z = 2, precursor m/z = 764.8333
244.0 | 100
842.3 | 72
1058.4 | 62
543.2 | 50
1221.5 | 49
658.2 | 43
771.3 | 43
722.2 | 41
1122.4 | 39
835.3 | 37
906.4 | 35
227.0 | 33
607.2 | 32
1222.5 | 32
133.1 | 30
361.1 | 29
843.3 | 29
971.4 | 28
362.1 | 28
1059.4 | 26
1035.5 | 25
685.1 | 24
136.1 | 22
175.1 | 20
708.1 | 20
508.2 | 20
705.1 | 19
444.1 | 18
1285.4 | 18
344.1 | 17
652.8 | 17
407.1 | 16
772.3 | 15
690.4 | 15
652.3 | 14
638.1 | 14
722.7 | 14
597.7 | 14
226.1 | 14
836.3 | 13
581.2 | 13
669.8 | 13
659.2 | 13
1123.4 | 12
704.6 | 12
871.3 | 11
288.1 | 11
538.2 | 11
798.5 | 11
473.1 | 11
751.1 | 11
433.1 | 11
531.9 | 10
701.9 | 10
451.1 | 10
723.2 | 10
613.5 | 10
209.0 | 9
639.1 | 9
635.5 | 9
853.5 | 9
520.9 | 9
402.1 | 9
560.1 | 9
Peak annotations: 175.1 [y(1) +R], 361.1 [y(3) +GE], 508.2 [y(4) +M(+15.99)], 607.2 [y(5) +V], 722.2 [y(6) +D], 835.3 [y(7) +I], 906.4 [y(8) +A], 1035.5 [y(9) +E], 1122.4 [y(10) +S], 1285.4 [y(11) +Y], 244.0 [b(2) +DQ], 407.1 [b(3) +Y], 344.1 [y(3)-NH3], 226.1 [b(2)-H2O], 227.0 [b(2)-NH3], 136.1 [Y immonium], 836.3 [y(7) isotope], 1123.4 [y(10) isotope]
Leading candidate: DQYSEAIDVM(+15.99)GER
Certainty: high, 99%
Runners-up: none close
PTMs: oxidation on M10 | Molecular formula: C62H97N17O26S | Precursor mass error: +0.6 ppm | Intensity explained: 36% | Bond coverage: 10 of 12 | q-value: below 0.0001 | Protein: Uncharacterized protein (Tery_2286, Q112R3) | Location: 126-138

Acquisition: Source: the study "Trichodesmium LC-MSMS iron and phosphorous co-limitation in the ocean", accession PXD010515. The sample originates from Trichodesmium erythraeum IMS101. The sample: strain: IMS101. Digested with trypsin. Note that the instrument was Orbitrap Fusion. MS2 resolution: low (0.5 m/z tolerance).